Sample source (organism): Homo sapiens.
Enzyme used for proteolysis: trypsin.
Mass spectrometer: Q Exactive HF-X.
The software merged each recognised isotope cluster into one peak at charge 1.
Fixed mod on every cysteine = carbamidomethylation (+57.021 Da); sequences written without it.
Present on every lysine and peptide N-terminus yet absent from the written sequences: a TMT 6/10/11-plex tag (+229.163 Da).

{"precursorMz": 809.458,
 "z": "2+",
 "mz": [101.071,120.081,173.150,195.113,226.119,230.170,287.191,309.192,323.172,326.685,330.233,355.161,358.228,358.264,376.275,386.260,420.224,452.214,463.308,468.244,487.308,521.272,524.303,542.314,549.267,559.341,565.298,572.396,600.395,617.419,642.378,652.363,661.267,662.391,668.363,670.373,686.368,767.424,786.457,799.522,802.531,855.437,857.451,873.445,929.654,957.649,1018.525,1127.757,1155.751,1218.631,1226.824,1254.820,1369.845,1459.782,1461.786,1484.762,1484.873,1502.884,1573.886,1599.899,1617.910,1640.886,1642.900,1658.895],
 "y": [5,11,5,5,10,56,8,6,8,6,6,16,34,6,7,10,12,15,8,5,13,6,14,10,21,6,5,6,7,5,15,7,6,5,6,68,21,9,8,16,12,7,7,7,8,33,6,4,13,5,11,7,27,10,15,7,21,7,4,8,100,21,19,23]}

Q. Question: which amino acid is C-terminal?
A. That is aspartate (D).

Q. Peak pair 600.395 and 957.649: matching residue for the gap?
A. A residue mass of 357.258, that of lysine (K) with a TMT 6/10/11-plex tag, matches the observed gap of 357.254.

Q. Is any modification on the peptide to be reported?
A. Modifications to report: none.

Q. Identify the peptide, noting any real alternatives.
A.
  GVTIKPTVDDD - almost certain, 99%

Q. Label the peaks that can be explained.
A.
* 661.267 = y6
* 1018.525 = y7
* 287.191 = b1
* 386.260 = b2
* 487.308 = b3
* 600.395 = b4
* 957.649 = b5
* 1155.751 = b7
* 1254.820 = b8
* 1369.845 = b9
* 1484.873 = b10
* 358.264 = a2
* 572.396 = a4
* 929.654 = a5
* 1127.757 = a7
* 1226.824 = a8
* 1617.910 = precursor
* 230.170 = cleaved tag

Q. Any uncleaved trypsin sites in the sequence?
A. Missed sites: 0.

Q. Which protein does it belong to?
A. Eukaryotic translation initiation factor 2 subunit 3B (EIF2S3B, Q2VIR3), residues 462 to 472 (other genes whose proteins hold it: 1).

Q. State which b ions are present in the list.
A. b1, b2, b3, b4, b5, b7, b8, b9 and b10.

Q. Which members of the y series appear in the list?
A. y6 and y7.